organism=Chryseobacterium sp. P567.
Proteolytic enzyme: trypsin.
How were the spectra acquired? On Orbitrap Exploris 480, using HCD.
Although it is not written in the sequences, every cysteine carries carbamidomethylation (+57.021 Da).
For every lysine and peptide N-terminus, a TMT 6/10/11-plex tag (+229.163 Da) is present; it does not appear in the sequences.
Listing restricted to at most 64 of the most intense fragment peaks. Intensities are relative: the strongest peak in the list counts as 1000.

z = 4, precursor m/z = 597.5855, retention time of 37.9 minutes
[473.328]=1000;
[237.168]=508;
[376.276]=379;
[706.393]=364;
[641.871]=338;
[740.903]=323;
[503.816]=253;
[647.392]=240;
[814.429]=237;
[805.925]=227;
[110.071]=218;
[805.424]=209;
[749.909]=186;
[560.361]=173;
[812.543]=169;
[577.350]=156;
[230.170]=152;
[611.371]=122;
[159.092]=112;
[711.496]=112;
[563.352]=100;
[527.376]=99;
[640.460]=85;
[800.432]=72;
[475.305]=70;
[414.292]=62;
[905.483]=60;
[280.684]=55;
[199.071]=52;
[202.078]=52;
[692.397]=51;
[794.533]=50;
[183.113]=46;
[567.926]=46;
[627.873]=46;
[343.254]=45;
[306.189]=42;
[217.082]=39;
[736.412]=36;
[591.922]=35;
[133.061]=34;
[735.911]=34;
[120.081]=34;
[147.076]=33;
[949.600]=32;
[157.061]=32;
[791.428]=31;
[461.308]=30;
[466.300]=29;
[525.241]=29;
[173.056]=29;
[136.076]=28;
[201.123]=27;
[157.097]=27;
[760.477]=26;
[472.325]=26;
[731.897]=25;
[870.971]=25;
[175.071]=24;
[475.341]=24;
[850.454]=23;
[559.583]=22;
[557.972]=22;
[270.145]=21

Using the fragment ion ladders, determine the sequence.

The precursor's neutral mass is 2386.313 Da, given m/z 597.5855 and charge 4+.

y series | from C-terminus | start H2O + H+ (19.018):
y1 376.276: +357.258 = K(+229.16)
y2 473.328: +97.052 = P
y3 560.361: +87.033 = S
y4 647.392: +87.031 = S
y5 760.477: +113.085 = L/I
Remaining mass between the last y ion and MH+: 1626.84 = residues not identified by this step

In the b series, reading runs from the N-terminus and begins at a proton (1.007):
b1 343.254: +342.247 = L/I with the terminal +229.16
b2 414.292: +71.038 = A
b3 527.376: +113.084 = L/I
b4 640.460: +113.084 = L/I
b5 711.496: +71.036 = A
b6 812.543: +101.047 = T
b7 949.600: +137.057 = H

Joining the ladders at b 949.600 and y 760.477: 678.25 = residues not identified by this step

Result: LALLATH<gap 678.25>LSSPK, incomplete where a mass is shown. Leu and Ile weigh the same, so both are written L.

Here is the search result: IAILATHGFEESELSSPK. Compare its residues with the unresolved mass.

The gap of 678.25 is GFEESE, calculated 678.250.
Calculated mass 2386.315 Da; observed 2386.313 Da.

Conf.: confident
Annotated peaks:
110.071 → Imm-H
120.081 → Imm-F
147.076 → int(SS-28)
157.061 → int(SS-18)
175.071 → int(SS)
183.113 → int(LS-18)
199.071 → int(ES-18)
201.123 → int(LS)
217.082 → int(ES)
230.170 → whole tag
237.168 → y2^2
280.684 → y3^2
343.254 → b1
376.276 → y1
414.292 → b2
466.300 → b7-18^2
473.328 → y2
475.305 → b7^2
503.816 → b8^2
527.376 → b3
560.361 → y3
577.350 → b9^2
640.460 → b4
641.871 → b10^2
647.392 → y4
706.393 → b11^2
711.496 → b5
740.903 → b12-18^2
749.909 → b12^2
760.477 → y5
794.533 → b6-18
805.424 → b13-18^2
805.925 → b13-18^2 isotope
812.543 → b6
814.429 → b13^2
870.971 → b14^2
905.483 → b15-18^2
949.600 → b7